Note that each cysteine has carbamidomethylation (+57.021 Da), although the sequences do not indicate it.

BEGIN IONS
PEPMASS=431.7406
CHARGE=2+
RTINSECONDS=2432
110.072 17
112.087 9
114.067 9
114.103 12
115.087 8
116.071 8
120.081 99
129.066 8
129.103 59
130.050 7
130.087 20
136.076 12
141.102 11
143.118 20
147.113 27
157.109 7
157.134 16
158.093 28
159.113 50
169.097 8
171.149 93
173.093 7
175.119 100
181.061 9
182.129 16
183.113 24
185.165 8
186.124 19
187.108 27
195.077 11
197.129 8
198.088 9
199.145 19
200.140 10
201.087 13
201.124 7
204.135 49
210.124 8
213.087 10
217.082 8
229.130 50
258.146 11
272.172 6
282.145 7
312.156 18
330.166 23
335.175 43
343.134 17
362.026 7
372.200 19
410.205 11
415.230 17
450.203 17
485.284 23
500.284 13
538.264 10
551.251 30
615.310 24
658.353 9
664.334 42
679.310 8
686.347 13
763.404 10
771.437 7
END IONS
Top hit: VVLTDMGK
Estimated probability: 0.99
Not ruled out: none in contention
Modifications: none
Formula: C37H67N9O12S
Mass error: +4.2 ppm
Intensity explained: 37%
Bonds covered: 7 of 7
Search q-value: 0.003
Organism: Mus musculus
Observed mass: 861.467 Da
Peptide ends: one end was not made by the enzyme
Order taken from the database: none
Annotated peaks:
129.103 → y1-H2O
130.087 → y1-NH3
147.113 → y1
171.149 → a2
186.124 → y2-H2O
187.108 → y2-NH3
199.145 → b2
204.135 → y2
312.156 → LTD-H2O internal
330.166 → LTD internal
335.175 → y3
450.203 → y4
551.251 → y5
664.334 → y6
763.404 → y7

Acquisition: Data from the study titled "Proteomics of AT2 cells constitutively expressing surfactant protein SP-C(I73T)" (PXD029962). The sample was prepared from Mus musculus. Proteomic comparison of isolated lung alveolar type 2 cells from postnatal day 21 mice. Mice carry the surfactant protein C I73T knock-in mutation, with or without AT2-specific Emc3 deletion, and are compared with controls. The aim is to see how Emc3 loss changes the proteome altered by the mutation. Recorded for this sample: strain: C57BL/6J; material: isolated lung alveolar type 2 cells; genotype: Sftpc I73T knock-in (I73T/CreERT). Protease used: trypsin. Instrument: Q Exactive HF, HCD.